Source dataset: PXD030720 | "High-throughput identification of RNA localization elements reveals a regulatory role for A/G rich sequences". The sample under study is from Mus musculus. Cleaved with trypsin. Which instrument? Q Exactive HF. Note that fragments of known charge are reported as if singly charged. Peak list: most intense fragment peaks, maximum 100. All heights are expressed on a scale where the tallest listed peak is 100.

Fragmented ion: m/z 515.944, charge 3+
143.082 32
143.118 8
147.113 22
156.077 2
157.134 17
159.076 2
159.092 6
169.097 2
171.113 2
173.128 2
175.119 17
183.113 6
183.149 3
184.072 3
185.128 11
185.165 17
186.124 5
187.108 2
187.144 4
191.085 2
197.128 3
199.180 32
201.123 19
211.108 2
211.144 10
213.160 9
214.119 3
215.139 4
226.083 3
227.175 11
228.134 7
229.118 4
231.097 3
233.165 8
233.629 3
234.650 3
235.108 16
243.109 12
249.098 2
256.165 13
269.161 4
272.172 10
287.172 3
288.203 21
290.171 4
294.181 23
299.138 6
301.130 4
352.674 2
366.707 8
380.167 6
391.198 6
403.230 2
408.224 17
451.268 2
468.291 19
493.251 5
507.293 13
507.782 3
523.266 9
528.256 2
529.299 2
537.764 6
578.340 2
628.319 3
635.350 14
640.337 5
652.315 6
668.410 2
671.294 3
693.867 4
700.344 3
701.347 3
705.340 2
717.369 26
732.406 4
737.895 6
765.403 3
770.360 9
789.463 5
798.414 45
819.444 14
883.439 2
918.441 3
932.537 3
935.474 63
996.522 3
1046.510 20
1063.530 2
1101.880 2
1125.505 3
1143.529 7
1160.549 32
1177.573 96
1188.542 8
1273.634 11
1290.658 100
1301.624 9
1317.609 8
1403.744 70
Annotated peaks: 147.113 = y1 +K, 294.181 = y2 +F, 408.224 = y3 +N, 507.293 = y4 +V, 635.350 = y5 +Q, 798.414 = y6 +Y, 935.474 = y7 +H, 1063.530 = y8 +Q, 1177.573 = y9 +N, 1290.658 = y10 +L, 1403.744 = y11 +L, 737.895 = y12^2+ +A, 143.082 = b2 +AA, 256.165 = b3 +L, 391.198 = y3-17, 918.441 = y7-17, 1046.510 = y8-17, 1160.549 = y9-17, 1273.634 = y10-17, 693.867 = y11-17^2+, 157.134 = int(AL-28), 185.128 = int(AL), 186.124 = int(VN-28), 199.180 = int(LL-28), 214.119 = int(VN), 227.175 = int(LL), 228.134 = int(LN), 243.109 = int(NQ), 301.130 = int(HY), 380.167 = int(NQH), 493.251 = int(LNQH), 528.256 = int(HYQV)
Suggested sequence: AALLNQHYQVNFK, 99%
Modified residues: none; Formula: C71H108N20O19; Matched intensity: 63%; Bond coverage: 12 of 12; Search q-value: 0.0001; From protein: Bifunctional glutamate/proline--tRNA ligase (Eprs1, Q8CGC7); Location: 217-229; Precursor neutral mass: 1544.810 Da; Residues whose order the peaks leave open: none